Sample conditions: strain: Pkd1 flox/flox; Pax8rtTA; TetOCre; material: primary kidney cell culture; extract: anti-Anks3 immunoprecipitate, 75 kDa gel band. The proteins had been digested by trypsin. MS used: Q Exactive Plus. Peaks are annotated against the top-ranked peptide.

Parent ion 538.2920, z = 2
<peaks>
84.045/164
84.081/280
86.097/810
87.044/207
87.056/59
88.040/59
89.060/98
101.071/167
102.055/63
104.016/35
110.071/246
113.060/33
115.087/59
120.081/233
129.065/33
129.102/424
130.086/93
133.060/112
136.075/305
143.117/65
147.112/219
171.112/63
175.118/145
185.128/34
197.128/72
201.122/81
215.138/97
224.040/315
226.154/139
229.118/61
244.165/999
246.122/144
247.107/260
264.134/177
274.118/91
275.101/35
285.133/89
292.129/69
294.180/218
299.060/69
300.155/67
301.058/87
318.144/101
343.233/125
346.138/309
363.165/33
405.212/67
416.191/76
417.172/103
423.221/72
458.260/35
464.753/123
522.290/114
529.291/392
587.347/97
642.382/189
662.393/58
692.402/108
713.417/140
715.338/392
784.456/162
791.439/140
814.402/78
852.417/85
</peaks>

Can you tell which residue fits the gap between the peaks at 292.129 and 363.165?
Delta = 71.036; match: alanine (A) (residue mass 71.037).

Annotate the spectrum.
147.11 y1 +K, 244.17 y2 +P, 343.23 y3 +V, 458.26 y4 +D, 529.29 y5 +A, 642.38 y6 +L, 713.42 y7 +A, 784.46 y8 +A, 292.13 b2 +QY, 363.17 b3 +A, 129.10 y1-H2O, 130.09 y1-NH3, 226.15 y2-H2O, 274.12 b2-H2O, 275.10 b2-NH3, 346.14 b3-NH3, 416.19 b4-H2O, 417.17 b4-NH3, 715.34 b7-H2O, 814.40 b8-H2O, 101.07 a1, 264.13 a2, 185.13 internal-AL, 197.13 internal-VP, 300.16 internal-LAD, 84.05 immonium Q-NH3, 84.08 immonium K-NH3, 86.10 immonium L/I, 88.04 immonium D, 136.08 immonium Y

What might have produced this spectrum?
{"QYAALADVPK": "near certain, 99%"}

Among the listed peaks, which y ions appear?
y1, y2, y3, y4, y5, y6, y7 and y8.

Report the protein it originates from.
PH domain-containing protein (Q8CBS0), residues 44 to 53 (not unique: other genes encoding it, 1).